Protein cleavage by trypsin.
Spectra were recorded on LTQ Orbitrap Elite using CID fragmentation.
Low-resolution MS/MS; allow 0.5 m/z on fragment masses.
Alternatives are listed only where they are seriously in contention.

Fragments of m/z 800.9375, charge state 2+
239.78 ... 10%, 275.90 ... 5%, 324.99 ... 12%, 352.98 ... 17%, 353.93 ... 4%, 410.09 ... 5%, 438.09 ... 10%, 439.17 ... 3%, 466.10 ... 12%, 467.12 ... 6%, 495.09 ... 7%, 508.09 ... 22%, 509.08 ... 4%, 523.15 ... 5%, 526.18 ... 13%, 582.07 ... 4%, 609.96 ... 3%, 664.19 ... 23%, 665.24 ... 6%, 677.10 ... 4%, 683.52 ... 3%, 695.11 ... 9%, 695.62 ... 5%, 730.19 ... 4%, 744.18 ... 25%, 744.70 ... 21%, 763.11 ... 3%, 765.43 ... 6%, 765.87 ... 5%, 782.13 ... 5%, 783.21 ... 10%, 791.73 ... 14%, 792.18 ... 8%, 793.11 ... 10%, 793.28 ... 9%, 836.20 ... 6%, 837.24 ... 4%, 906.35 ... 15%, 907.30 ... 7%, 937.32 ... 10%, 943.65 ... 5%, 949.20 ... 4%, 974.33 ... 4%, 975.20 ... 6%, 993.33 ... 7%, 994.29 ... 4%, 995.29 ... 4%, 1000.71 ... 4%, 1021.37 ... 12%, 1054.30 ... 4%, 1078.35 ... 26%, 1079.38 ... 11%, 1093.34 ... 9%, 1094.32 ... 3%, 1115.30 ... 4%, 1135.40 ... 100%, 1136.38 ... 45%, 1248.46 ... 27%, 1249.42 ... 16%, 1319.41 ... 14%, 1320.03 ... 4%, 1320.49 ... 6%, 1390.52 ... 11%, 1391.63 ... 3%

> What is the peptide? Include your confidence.
1. LPAAIGGDLEGVYVAR (confidence 0.99)

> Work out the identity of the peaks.
1135.40 (y11), 1136.38 (y11 iso1), 1248.46 (y12), 1078.35 (y10), 744.18 (y15++), 664.19 (y6), 508.09 (y4), 352.98 (b4), 1249.42 (y12 iso1), 906.35 (y8), 791.73 (precursor-H2O++), 1319.41 (y13), 1021.37 (y9), 466.10 (b5), 324.99 (a4), 1390.52 (y14), 1079.38 (y10 iso1), 438.09 (a5), 793.11 (y7), 937.32 (b10), 1093.34 (b12), 695.11 (b8), 495.09 (a6), 907.30 (y8 iso1), 665.24 (y6 iso1), 695.62 (y14++), 523.15 (b6), 677.10 (b8-H2O), 353.93 (b4 iso1), 994.29 (b11), 509.08 (y4 iso1), 1391.63 (y14 iso1), 1094.32 (b12 iso1)

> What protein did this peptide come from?
Pyridine nucleotide-disulfide oxidoreductase (A4U53_32730, A0A179BCP0, Rhizobium leguminosarum), residues 115 to 130 (shared; other genes: 21).

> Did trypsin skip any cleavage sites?
There are none.

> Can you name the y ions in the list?
y4, y6, y7, y8, y9, y10, y11, y12, y13, y14 and y15.

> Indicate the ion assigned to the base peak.
m/z 1135.40 corresponds to y11, i.e. the last 11 residues (GGDLEGVYVAR), charge 1+.